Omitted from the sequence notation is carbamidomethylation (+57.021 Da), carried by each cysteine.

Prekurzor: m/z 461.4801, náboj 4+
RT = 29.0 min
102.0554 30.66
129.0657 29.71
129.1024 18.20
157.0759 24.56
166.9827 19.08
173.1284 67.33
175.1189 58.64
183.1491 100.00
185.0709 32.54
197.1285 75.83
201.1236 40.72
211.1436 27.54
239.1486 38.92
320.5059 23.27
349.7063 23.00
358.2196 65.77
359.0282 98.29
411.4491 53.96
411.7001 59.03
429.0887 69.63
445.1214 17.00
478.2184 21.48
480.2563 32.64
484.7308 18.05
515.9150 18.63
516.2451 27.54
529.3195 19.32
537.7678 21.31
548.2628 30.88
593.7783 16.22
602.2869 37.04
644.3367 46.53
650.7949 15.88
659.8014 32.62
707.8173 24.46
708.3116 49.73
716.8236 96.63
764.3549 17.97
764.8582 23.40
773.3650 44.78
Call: LSPLNDEDEDVRRER
Estimated probability: 0.99
Monoisotopic mass: 1841.8868 Da
Precursor mass error: +2.5 ppm
Backbone bonds with an ion: 9 of 14
Taxon: Homo sapiens
Order not shown by the fragments: L1-S2, E9-D10, V11-E14
Identified fragments: {"183.1491": "PL-28 internal", "716.8236": "y11^2", "173.1284": "a2", "358.2196": "y5^2", "411.7001": "y13^4 M+1", "175.1189": "y1", "411.4491": "y13^4", "708.3116": "y11-17^2", "773.3650": "y12^2", "201.1236": "b2", "239.1486": "y5^3", "602.2869": "y9^2", "480.2563": "y7^2", "659.8014": "y10^2", "548.2628": "y13^3", "102.0554": "E immonium", "211.1436": "PL internal", "516.2451": "y12^3 M+1", "707.8173": "y11-18^2", "764.8582": "y12-17^2", "320.5059": "y7^3", "349.7063": "y5-17^2", "478.2184": "y11^3", "537.7678": "y8^2", "515.9150": "y12^3", "764.3549": "y12-18^2", "593.7783": "y9-17^2", "650.7949": "y10-18^2"}

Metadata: Sample origin: Homo sapiens. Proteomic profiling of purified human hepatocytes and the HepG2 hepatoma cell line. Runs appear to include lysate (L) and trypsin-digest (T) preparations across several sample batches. Conditions of this sample: method: Q Exactive, LC-MS/MS. Proteins were subjected to digestion with trypsin. Note that fragmentation was by HCD.